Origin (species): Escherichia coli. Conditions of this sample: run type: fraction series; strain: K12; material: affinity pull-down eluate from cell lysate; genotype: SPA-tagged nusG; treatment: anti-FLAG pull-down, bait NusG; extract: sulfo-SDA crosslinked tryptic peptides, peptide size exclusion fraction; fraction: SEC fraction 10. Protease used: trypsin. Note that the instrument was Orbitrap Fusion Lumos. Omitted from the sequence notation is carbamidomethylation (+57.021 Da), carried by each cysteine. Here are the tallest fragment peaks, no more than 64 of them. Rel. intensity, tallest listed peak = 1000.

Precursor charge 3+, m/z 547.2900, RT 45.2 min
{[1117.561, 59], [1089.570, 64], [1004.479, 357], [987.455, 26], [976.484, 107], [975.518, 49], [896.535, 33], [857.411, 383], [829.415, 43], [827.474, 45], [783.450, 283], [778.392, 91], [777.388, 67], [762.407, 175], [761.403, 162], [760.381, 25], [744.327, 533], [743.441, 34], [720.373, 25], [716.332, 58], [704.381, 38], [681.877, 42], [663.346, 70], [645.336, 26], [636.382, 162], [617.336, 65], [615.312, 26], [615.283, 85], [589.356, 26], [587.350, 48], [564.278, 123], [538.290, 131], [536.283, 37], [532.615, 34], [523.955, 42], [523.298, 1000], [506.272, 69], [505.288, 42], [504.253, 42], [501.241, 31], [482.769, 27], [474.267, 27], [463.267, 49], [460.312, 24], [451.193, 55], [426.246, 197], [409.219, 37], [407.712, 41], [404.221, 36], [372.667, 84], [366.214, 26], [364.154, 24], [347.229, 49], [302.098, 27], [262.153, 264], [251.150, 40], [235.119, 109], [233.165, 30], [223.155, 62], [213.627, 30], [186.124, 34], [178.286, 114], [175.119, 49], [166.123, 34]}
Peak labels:
* 175.119 = y1 +R
* 426.246 = y4 +PGP
* 213.627 = y4++
* 523.298 = y5 +P
* 262.153 = y5++
* 636.382 = y6 +I
* 783.450 = y7 +F
* 896.535 = y8 +L
* 501.241 = b4
* 615.283 = b5 +N
* 744.327 = b6 +E
* 372.667 = b6++
* 857.411 = b7 +L
* 1004.479 = b8 +F
* 1117.561 = b9 +I
* 409.219 = y4-NH3
* 506.272 = y5-NH3
* 364.154 = b6-NH3++
* 987.455 = b8-NH3
* 716.332 = a6
* 829.415 = a7
* 976.484 = a8
* 1089.570 = a9
Sequence: RNETNELFIPPGPR (firm, 99%)
Precursor mass error: +0.2 ppm
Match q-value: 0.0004
Protein: Energy-dependent translational throttle protein EttA (ettA, P0A9W4)
Position in protein: 305-318
Protein's organism: Escherichia coli
Residues the ladder does not order: R1-T4, P11-P13